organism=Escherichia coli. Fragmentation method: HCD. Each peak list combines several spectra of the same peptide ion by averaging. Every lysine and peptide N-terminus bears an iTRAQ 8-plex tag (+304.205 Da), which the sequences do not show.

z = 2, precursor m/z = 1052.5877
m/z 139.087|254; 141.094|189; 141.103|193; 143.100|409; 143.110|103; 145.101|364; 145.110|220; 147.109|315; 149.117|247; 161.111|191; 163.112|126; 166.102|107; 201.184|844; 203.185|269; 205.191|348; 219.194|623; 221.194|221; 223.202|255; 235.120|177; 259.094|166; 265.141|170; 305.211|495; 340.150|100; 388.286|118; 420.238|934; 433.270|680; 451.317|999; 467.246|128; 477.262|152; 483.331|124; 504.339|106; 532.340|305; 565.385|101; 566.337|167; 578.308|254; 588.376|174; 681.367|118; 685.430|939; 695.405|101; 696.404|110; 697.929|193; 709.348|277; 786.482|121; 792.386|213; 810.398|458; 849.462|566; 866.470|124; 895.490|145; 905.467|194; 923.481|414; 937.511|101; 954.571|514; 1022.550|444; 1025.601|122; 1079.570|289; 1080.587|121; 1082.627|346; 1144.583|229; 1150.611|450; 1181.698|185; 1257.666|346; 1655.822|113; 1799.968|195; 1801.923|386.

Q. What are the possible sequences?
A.
  DGTMTLVGAPATPHK, 0.99

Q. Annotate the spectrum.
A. y1 451.317, y2 588.376, y3 685.430, y4 786.482, y6 954.571, y7 1025.601, y8 1082.627, y9 1181.698, b1 420.238, b2 477.262, b3 578.308, b4 709.348, b5 810.398, b6 923.481, b7 1022.550, b8 1079.570, b9 1150.611, b5-18 792.386, b6-18 905.467, a6 895.490, int PH 235.120, cleaved tag 305.211, b8 isotope 1080.587

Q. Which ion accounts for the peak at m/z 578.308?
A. At m/z 578.308 the ion is b3, which denotes the first 3 residues (DGT), charge 1+.

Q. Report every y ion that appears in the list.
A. y1, y2, y3, y4, y6, y7, y8 and y9.